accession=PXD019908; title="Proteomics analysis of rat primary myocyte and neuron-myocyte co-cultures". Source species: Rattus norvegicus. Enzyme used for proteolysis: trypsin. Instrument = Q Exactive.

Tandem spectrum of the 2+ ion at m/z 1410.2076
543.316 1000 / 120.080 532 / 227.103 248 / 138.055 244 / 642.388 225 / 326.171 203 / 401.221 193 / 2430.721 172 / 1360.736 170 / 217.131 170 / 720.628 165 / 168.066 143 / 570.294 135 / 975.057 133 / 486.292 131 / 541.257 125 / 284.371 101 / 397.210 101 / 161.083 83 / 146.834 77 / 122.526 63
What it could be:
1. GVFPFPEVSQEELSEINQFVGPLEK [tentative]
Observed mass: 2818.401 Da
Annotated peaks: 486.292 y4 | 543.316 y5 +G | 642.388 y6 +V | 1360.736 y12 | 401.221 b4 | 227.103 internal PE | 326.171 internal PEV | 397.210 internal GPLE | 570.294 internal PFPEV | 120.080 immonium F